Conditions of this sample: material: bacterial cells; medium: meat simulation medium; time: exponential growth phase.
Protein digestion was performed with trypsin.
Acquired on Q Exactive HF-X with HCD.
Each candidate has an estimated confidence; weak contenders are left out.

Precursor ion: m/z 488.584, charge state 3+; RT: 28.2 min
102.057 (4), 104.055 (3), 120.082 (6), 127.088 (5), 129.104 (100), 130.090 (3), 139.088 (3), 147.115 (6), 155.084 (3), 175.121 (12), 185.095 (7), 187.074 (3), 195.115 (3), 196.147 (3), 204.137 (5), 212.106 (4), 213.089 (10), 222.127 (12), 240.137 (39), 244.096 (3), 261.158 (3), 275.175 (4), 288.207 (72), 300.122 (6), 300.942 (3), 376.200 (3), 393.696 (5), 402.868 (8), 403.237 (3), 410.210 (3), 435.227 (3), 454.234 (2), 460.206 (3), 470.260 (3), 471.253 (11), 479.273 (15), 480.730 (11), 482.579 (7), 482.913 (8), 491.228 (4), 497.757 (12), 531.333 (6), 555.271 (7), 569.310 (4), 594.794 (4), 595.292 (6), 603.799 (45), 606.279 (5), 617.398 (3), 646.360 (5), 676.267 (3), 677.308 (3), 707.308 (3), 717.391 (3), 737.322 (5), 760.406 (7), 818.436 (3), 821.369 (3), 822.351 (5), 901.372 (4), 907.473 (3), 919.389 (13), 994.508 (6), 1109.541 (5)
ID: EKPDSFNDKDIR, 99%
Modified residues: none; Molecular formula: C62H98N18O23; Monoisotopic mass: 1462.7052 Da; Intensity explained: 50%; Cleavages seen: 10 of 11; Precursor neutral mass: 1462.730 Da; Residues whose order the peaks leave open: E1-K2
Peak assignments: y1 = 175.121 | y2 = 288.207 | y3 = 403.237 | y4 = 531.333 | y5 = 646.360 | y6 = 760.406 | y7 = 907.473 | y8 = 994.508 | y8++ = 497.757 | y9 = 1109.541 | y9++ = 555.271 | y10++ = 603.799 | y10+++ = 402.868 | y10-H2O++ = 594.794 | b2-H2O = 240.137 | a1 = 102.057 | p-H2O+++ = 482.579 | internal PD-CO = 185.095 | internal PD = 213.089 | internal PDS = 300.122 | internal PDSFND = 676.267 | imm. F = 120.082 | p-H2O+++ isotope = 482.913